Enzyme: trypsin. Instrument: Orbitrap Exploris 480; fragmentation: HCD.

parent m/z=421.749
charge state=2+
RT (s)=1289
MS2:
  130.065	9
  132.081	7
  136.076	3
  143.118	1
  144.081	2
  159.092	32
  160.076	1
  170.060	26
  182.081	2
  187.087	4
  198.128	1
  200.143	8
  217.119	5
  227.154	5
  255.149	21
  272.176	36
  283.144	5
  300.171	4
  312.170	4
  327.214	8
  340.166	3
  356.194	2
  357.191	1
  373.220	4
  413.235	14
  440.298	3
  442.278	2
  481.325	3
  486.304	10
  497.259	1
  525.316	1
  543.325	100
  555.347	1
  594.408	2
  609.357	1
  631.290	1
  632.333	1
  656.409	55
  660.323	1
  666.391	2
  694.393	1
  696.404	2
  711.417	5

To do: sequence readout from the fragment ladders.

At charge 2+, a precursor m/z of 421.749 gives a neutral mass of 841.483 Da.

y ions: C-terminus first, starting mass water plus a proton (19.018):
y2 217.119: +198.101 = a mass that would fit P + T
y3 373.220: +156.101 = R
y4 486.304: +113.084 = L/I
y5 543.325: +57.021 = G
y6 656.409: +113.084 = L/I
End of the y ladder to MH+: 186.08 = W

With a proton (1.007) as the starting point, the b ladder from the N-terminus reads:
b2 300.171: +299.164 = a mass that would fit L/I + W
b3 357.191: +57.020 = G

Result: WLGLR<gap 198.101>, incomplete where a mass is shown. I and L are not distinguished.

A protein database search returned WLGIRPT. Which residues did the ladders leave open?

198.101 Da is PT, whose residues add up to 198.100.
The whole peptide comes to 841.481 Da, against 841.483 measured.

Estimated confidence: high
Marked peaks:
543.325  y5
656.409  y6
272.176  a2
159.092  immonium W
413.235  precursor-NH3 2+
486.304  y4
327.214  internal GIR
217.119  y2
373.220  y3
300.171  b2
440.298  internal LGIR
356.194  y3-NH3
609.357  b5-NH3
357.191  b3
525.316  y5-H2O